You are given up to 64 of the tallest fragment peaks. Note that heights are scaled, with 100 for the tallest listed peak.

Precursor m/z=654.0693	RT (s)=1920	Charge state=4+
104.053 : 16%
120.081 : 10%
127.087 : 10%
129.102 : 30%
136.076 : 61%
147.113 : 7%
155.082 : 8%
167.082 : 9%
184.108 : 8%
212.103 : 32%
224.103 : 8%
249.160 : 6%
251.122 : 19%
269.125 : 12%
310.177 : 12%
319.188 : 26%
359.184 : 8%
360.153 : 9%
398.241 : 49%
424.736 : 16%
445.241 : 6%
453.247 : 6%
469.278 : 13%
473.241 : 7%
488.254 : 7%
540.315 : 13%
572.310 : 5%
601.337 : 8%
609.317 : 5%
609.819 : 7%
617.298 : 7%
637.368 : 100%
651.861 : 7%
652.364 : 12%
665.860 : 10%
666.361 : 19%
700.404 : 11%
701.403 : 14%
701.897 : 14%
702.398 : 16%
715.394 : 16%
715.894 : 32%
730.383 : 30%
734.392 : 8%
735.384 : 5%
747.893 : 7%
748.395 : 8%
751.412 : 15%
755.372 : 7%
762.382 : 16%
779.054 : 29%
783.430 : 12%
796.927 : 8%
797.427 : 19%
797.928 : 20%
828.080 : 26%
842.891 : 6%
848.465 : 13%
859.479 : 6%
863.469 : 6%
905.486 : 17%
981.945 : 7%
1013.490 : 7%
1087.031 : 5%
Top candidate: MFASHRLDNDRELFDDIVEYK
Chance of being right: 90%
PTMs: none
Elemental formula: C115H173N31O37S
Precursor mass error: +5.8 ppm
Bond coverage: 6 of 20
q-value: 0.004
Species: Methanococcus maripaludis
Observed mass: 2612.248 Da
Stretches of unproven order: S4-D16, I17-E19
Assignments: 147.113 y1, 310.177 y2, 755.372 y18+++, 779.054 y19+++, 828.080 y20+++, 981.945 b16++, 129.102 y1-H2O, 748.395 y6-H2O, 762.382 y12-H2O++, 251.122 a2, 104.053 immonium M, 120.081 immonium F, 136.076 immonium Y
Probably co-isolated: KMVEEIKPDFIVYIGPNPAAPGPK [z=4] - 398.241 y4, 469.278 y5, 488.254 b4, 540.315 y6, 617.298 b5, 637.368 y7, 730.383 b6, 751.412 y8, 848.465 y9, 905.486 y10

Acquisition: The study's record names Nitratidesulfovibrio vulgaris str. Hildenborough and Methanococcus maripaludis S2. The digesting enzyme was trypsin. Note that the data were acquired on Orbitrap Exploris 480 with HCD fragmentation.